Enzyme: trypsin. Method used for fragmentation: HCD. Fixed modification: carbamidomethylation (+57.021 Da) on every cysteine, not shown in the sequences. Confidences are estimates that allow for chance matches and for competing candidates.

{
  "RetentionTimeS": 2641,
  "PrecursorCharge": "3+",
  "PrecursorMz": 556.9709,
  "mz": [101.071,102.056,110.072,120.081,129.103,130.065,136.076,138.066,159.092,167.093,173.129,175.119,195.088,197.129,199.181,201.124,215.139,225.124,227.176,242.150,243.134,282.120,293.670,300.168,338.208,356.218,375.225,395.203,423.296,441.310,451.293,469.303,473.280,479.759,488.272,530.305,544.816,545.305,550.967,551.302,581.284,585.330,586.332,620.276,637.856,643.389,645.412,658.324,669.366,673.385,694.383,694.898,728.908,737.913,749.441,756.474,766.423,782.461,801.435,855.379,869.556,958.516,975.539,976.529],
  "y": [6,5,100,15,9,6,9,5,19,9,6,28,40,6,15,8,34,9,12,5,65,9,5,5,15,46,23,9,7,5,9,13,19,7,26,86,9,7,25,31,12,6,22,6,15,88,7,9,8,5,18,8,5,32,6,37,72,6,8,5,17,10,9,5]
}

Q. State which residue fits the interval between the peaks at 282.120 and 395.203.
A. Spacing 113.083 -> leucine or isoleucine (L/I), residue mass 113.084.

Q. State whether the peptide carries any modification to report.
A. No modification to report.

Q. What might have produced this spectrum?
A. HGSLWLPEGFTLRR, probability 99%

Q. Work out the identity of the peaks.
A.
102.056,imm. E
110.072,imm. H
120.081,imm. F
159.092,imm. W
167.093,a2
173.129,int. SL-CO
175.119,y1
195.088,b2
197.129,int. TL-H2O
201.124,int. SL
215.139,int. TL
282.120,b3
300.168,int. LW
375.225,y6++
395.203,b4
479.759,y8-NH3++
488.272,y8++
544.816,y9++
550.967,prec-H2O+++
551.302,prec-H2O+++ isotope
581.284,b5
637.856,y10++
728.908,y12-H2O++
737.913,y12++
749.441,y6
766.423,y13++
958.516,y8-NH3
975.539,y8

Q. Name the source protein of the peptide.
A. Neurogenic locus notch homolog protein 2 (NOTCH2, Q04721), residues 1706 to 1719.

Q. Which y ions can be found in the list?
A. y1, y6, y8, y9, y10, y12 and y13.

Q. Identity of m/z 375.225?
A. The identity of the m/z 375.225 peak is y6++: the last 6 residues (GFTLRR), charge 2+.